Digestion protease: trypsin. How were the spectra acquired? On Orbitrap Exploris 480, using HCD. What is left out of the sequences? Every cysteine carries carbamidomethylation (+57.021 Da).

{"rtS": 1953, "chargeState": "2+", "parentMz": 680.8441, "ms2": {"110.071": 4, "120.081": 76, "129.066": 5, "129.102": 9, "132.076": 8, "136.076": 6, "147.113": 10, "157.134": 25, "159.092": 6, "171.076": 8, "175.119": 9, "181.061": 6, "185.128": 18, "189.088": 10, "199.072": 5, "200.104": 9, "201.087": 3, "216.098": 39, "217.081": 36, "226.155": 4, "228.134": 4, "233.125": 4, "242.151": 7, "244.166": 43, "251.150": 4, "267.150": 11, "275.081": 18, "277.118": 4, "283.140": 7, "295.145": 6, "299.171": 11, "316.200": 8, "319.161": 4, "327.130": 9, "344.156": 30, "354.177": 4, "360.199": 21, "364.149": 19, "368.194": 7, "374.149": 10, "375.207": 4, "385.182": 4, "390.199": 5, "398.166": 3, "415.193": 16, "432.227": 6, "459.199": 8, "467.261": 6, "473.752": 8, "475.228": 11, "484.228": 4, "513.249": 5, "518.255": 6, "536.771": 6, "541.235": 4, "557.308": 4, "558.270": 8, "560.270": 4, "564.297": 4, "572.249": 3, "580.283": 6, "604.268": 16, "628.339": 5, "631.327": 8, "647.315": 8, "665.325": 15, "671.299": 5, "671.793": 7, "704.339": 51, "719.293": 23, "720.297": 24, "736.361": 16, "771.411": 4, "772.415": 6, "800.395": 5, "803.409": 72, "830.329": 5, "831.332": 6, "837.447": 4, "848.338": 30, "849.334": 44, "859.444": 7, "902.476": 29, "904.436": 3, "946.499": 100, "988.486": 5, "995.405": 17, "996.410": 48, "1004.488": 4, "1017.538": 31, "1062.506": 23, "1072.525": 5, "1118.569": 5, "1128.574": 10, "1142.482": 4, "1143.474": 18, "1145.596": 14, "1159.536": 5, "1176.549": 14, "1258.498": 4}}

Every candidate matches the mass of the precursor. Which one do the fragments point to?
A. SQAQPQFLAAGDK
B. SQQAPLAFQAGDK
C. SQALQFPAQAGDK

B, namely SQQAPLAFQAGDK. Matched b and y ions: 8 for A, 13 for B and 7 for C.

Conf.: probable, 90%
What each peak is:
m/z 147.113: y1
m/z 319.161: y3
m/z 390.199: y4
m/z 518.255: y5
m/z 665.325: y6
m/z 736.361: y7
m/z 946.499: y9
m/z 473.752: y9 2+
m/z 1017.538: y10
m/z 1145.596: y11
m/z 216.098: b2
m/z 344.156: b3
m/z 415.193: b4
m/z 129.102: y1-H2O
m/z 647.315: y6-H2O
m/z 1128.574: y11-NH3
m/z 564.297: y11-H2O 2+
m/z 199.072: b2-NH3
m/z 327.130: b3-NH3
m/z 398.166: b4-NH3
m/z 557.308: internal-PLAFQ
m/z 120.081: F immonium